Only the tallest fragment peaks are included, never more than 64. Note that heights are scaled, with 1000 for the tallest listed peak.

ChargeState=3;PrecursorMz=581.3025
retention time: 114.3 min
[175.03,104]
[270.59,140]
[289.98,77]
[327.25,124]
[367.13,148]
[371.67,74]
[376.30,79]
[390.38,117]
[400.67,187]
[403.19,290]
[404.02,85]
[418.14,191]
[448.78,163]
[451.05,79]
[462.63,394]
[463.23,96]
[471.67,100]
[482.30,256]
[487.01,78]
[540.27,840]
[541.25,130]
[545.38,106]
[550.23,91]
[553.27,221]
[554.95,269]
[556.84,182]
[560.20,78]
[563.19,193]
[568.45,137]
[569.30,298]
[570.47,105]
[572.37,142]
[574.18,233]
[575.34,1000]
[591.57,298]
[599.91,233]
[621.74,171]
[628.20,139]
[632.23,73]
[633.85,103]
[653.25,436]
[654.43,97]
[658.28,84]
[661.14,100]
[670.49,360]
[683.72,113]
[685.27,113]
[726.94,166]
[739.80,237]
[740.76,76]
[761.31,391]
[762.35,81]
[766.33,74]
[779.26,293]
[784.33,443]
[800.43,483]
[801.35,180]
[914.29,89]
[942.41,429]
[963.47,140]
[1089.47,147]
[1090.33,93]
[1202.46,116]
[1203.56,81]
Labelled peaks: 175.03 (y1), 270.59 (y4²⁺), 289.98 (y2), 327.25 (y5²⁺), 400.67 (y6²⁺), 403.19 (y3), 404.02 (y3 isotope), 418.14 (b2), 462.63 (b6-H2O²⁺), 471.67 (b6²⁺), 482.30 (y7²⁺), 540.27 (y4), 541.25 (y4 isotope), 545.38 (b7²⁺), 553.27 (a3), 563.19 (b3-H2O), 572.37 (y9-H2O²⁺), 575.34 (prec-H2O³⁺), 653.25 (y5), 654.43 (y5 isotope), 670.49 (b9²⁺), 726.94 (b10²⁺), 761.31 (b5-H2O), 762.35 (b5-H2O isotope), 779.26 (b5), 784.33 (b11²⁺), 800.43 (y6), 801.35 (y6 isotope), 942.41 (b6), 963.47 (y7), 1089.47 (b7), 1090.33 (b7 isotope), 1202.46 (b8), 1203.56 (b8 isotope)
Peptide matches:
1. (+229.16)-GMYPTYFLHLDR, very high, 99%
Formula: C79[13C]4H121N18[15N]O20S | Precursor error: -0.2 ppm | Intensity explained: 67% | Cleavages seen: 8 of 11 | Taxon: Homo sapiens | Measured neutral mass: 1740.886 Da | Order taken from the database: G1-M2, Y3-T5

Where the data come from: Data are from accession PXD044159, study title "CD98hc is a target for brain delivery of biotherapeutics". The biological material was derived from Homo sapiens. Digestion protease: trypsin. The measurements used Orbitrap Fusion as the mass spectrometer and CID for fragmentation. Fragment masses are of low resolution, good to about 0.5 m/z.